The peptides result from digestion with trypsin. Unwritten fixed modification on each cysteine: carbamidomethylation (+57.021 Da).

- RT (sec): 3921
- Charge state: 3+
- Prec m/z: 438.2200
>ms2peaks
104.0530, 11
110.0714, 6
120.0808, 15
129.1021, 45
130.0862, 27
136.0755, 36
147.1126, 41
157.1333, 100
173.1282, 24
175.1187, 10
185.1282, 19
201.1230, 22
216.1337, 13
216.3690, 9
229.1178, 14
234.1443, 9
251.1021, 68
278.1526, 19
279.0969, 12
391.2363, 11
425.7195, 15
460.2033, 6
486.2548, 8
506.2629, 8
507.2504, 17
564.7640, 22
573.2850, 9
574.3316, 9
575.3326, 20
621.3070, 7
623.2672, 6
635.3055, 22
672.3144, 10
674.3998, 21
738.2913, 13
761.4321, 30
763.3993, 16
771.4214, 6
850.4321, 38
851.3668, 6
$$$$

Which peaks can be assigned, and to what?
imm. M 104.05
y1-H2O 129.10
y1-NH3 130.09
imm. Y 136.08
y1 147.11
a2 157.13
b2 185.13
internal LD-CO 201.12
internal SK 216.13
internal LD 229.12
internal YS 251.10
y2 278.15
internal DY 279.10
y3 391.24
y7++ 425.72
internal SKED 460.20
internal KEDI 486.25
y4 506.26
y8++ 507.25
y9++ 564.76
y10++ 621.31
y5 635.31
y6 763.40
y7 850.43

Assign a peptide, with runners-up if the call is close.
ALDYSKEDIMK, probability 99%

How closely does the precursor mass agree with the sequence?
The expected m/z is 438.2200, making the error +0.1 ppm.